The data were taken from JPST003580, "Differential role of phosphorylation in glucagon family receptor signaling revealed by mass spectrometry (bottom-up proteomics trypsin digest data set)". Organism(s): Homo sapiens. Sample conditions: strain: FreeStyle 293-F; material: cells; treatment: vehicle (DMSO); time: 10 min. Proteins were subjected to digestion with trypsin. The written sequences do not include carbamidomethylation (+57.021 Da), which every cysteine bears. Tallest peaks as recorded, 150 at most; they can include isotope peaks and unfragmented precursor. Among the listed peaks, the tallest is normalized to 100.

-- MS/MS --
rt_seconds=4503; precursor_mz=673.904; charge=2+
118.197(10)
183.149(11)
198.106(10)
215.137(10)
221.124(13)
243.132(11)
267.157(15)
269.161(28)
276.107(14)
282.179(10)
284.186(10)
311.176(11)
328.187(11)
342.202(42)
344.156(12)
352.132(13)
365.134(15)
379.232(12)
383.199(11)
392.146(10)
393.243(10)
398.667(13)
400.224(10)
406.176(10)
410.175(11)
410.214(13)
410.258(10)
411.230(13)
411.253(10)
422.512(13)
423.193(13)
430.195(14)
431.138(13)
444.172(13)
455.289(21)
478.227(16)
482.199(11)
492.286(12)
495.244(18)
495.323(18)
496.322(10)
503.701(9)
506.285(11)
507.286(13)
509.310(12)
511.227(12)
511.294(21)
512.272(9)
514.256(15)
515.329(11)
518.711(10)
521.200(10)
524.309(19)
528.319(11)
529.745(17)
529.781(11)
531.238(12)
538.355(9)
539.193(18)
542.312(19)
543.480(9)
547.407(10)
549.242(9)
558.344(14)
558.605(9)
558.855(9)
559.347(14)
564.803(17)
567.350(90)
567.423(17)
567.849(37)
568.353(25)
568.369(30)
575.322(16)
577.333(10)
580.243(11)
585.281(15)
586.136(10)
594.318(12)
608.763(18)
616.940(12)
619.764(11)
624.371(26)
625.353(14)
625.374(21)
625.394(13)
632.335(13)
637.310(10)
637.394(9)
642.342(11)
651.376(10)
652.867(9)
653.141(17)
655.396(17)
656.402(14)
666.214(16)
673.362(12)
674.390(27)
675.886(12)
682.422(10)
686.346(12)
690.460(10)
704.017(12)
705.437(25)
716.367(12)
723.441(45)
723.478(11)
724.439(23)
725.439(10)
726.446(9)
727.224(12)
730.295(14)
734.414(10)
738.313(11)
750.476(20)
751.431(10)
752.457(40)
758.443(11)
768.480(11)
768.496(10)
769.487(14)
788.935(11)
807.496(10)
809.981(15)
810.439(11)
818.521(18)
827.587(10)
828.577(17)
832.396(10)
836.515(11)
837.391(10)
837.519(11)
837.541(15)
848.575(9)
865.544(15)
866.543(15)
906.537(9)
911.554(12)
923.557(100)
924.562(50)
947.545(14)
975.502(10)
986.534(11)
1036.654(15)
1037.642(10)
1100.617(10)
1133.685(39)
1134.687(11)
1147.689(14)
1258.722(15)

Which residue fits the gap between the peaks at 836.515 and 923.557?
Delta = 87.042; match: serine (S) (residue mass 87.032).

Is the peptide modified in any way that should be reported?
No, there is none to report.

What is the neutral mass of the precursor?
By the relation M = (m/z − 1.00728) × 2, M is 1345.793 Da.

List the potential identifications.
VNPLSLVEIILH (prob. 99%)

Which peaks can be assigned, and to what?
  269.161 y2
  311.176 b3
  342.202 internal LVE
  455.289 internal LVEI
  495.323 y4
  496.322 y4 isotope
  511.294 b5
  558.344 y10-H2O^2+
  567.350 y10^2+
  567.849 y10^2+ isotope
  568.353 y10^2+ 2nd isotope
  624.371 b6
  625.374 b6 isotope
  705.437 b7-H2O
  723.441 b7
  724.439 b7 isotope
  725.439 b7 2nd isotope
  726.446 b7 3rd isotope
  818.521 y7-H2O
  836.515 y7
  837.519 y7 isotope
  923.557 y8
  924.562 y8 isotope
  947.545 b9-H2O
  1036.654 y9
  1133.685 y10
  1134.687 y10 isotope

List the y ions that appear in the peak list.
y2, y4, y7, y8, y9 and y10.

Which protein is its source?
26S proteasome non-ATPase regulatory subunit 13 (PSMD13, Q9UNM6), residues 71 to 82.

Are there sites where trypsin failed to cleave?
None.

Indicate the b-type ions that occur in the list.
b3, b5, b6 and b7.